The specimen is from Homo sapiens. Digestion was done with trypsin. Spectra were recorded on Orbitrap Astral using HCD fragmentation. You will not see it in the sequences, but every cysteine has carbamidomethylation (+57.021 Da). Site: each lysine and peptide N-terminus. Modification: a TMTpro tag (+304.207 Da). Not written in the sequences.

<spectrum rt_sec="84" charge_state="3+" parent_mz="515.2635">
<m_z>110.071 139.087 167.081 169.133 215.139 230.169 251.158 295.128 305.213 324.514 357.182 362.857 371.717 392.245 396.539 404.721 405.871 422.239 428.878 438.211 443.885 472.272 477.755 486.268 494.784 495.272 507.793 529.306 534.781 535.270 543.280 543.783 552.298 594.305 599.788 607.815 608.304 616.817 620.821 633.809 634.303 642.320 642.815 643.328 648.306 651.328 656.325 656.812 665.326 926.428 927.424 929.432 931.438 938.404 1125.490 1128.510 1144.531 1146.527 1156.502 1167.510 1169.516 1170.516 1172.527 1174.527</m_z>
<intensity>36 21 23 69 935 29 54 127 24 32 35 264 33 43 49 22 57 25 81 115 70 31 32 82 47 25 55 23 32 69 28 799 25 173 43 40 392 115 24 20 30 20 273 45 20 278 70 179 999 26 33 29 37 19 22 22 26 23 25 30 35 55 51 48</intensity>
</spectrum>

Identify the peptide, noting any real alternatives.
{"SHGRTQDENPV": "confident"}

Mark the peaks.
110.071 imm. H
215.139 y(2)
305.213 intact tag
371.717 b(4)++
392.245 b(1)
422.239 b(5)++
477.755 b(6)-NH3++
486.268 b(6)++
529.306 b(2)
534.781 b(7)-H2O++
535.270 b(7)-NH3++
543.783 b(7)++
599.788 b(8)-NH3++
608.304 b(8)++
656.325 b(9)-H2O++
656.812 b(9)-NH3++
665.326 b(9)++

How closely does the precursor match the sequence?
The m/z should be 515.2643 in theory, so the error is -1.6 ppm.

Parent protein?
Myelin basic protein (MBP, P02686), residues 210 to 220.